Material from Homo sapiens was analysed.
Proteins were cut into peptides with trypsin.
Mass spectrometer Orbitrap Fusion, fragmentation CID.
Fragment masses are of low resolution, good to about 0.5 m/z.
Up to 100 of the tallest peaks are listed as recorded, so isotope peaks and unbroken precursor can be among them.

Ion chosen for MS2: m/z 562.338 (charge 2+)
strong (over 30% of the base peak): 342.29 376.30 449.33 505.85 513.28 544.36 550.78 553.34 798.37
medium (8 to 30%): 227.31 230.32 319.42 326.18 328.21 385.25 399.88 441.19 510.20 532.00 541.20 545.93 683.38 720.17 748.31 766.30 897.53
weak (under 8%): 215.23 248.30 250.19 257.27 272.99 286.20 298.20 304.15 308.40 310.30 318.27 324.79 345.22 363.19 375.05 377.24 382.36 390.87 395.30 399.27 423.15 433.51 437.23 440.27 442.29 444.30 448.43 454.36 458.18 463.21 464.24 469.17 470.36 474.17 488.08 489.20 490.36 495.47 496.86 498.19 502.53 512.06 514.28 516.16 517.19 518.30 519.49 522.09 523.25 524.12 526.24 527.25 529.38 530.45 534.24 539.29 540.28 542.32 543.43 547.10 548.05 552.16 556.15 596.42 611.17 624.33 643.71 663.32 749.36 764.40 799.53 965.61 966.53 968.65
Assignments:
a3	298.20
b3	326.18
y1	376.30
y1 iso1	377.24
y4++	399.88
b4-H2O	423.15
b4	441.19
b4 iso1	442.29
y5++	449.33
y6++	505.85
y2	513.28
y2 iso1	514.28
precursor-H2O++	553.34
y3	683.38
b6	748.31
b6 iso1	749.36
y4	798.37
y4 iso1	799.53
y5	897.53
Putative peptide: [+42.0106]-ALVDK[+42.0106]HK[+229.1629], secure
Mods: acetylation on the N-terminus, acetylation on K5 and a TMT 6/10/11-plex tag on K7; Calculated monoisotopic mass: 1122.6600 Da; Share of listed intensity explained: 48%; Bond coverage: 6 of 6; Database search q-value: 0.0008; Neutral mass: 1122.661 Da